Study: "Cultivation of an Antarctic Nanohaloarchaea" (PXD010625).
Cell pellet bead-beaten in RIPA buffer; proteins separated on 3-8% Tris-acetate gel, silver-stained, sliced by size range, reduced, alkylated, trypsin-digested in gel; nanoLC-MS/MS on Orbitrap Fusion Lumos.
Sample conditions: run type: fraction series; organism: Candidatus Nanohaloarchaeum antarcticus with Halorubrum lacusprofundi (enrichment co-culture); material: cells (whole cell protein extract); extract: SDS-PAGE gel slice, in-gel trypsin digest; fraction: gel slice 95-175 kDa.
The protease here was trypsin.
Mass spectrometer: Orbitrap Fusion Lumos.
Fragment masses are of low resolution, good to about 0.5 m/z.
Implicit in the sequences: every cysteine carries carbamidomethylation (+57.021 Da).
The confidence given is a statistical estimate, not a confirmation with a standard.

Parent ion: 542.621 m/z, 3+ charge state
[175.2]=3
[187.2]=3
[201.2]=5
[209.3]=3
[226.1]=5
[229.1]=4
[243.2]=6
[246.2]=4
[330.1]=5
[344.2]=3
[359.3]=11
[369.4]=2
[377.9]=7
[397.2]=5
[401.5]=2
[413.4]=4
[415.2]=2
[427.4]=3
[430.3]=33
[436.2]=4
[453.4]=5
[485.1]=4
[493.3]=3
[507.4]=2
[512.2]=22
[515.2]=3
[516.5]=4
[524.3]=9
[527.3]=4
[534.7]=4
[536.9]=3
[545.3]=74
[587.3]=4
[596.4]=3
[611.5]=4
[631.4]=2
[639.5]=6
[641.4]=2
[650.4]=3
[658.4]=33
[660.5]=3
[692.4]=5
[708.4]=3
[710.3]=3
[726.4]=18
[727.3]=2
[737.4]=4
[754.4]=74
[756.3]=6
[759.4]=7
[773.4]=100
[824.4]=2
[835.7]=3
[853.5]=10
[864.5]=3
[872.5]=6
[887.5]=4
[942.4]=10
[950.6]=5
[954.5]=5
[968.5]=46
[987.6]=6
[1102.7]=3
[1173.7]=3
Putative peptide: NKPLADDVDLDAIAR (confident, 99%)
Modifications: none
Elemental formula: C69H116N20O25
Monoisotopic mass: 1624.8420 Da
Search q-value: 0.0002
Fragment assignments: 773.4 is y_7 | 545.3 is y_5 | 754.4 is b_7 | 968.5 is b_9 | 430.3 is y_4 | 658.4 is y_6 | 726.4 is b_14 2+ | 359.3 is y_3 | 853.5 is b_8 | 524.3 is b_5 | 377.9 is b_7 2+ | 243.2 is b_2 | 987.6 is y_9 | 872.5 is y_8 | 639.5 is b_6 | 453.4 is b_4 | 226.1 is b_2-NH3 | 692.4 is y_13 2+ | 527.3 is y_5-H2O | 246.2 is y_2 | 587.3 is y_11 2+ | 427.4 is b_8 2+ | 1173.7 is y_11 | 175.2 is y_1 | 1102.7 is y_10 | 641.4 is y_6-NH3